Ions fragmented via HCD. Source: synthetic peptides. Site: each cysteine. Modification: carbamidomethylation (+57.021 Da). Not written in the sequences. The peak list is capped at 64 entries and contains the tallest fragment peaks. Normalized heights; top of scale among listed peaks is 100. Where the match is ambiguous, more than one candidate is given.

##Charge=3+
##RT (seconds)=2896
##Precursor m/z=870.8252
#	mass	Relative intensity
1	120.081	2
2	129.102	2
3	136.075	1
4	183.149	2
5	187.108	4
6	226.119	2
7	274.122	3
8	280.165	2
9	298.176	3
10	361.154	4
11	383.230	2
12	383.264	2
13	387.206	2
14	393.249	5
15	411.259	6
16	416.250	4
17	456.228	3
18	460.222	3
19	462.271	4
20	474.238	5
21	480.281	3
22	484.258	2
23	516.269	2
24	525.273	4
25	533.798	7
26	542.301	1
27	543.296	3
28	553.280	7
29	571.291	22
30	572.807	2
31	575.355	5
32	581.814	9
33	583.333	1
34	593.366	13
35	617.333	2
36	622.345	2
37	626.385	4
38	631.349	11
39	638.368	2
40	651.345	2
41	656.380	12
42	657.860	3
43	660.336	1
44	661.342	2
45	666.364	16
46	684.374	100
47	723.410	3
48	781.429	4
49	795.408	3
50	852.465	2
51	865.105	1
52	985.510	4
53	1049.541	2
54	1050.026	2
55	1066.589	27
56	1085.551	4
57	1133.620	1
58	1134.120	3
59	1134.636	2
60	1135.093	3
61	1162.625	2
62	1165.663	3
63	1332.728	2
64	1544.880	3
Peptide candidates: {"TALRQSFSSALVALVPSGAQPLPATK": "90%"}
Modified residues: none
Molecular formula: C117H196N32O35
Calculated monoisotopic mass: 2609.4541 Da
Precursor neutral mass: 2609.454 Da
Order taken from the database: T1-A10, P16-Q20, P21-L22, P23-K26
Peak labels:
120.081 → immonium F
129.102 → y1-H2O
383.230 → internal LPAT
383.264 → internal VALV
416.250 → y4
480.281 → internal PLPAT
516.269 → b10-H2O^2
525.273 → b10^2
533.798 → y11^2
572.807 → b11-H2O^2
581.814 → b11^2
583.333 → y12^2
622.345 → b12-H2O^2
626.385 → y6
631.349 → b12^2
657.860 → b13-H2O^2
723.410 → b14^2
1049.541 → b10
1066.589 → y11
1162.625 → b11
1165.663 → y12
1332.728 → b13
1544.880 → b15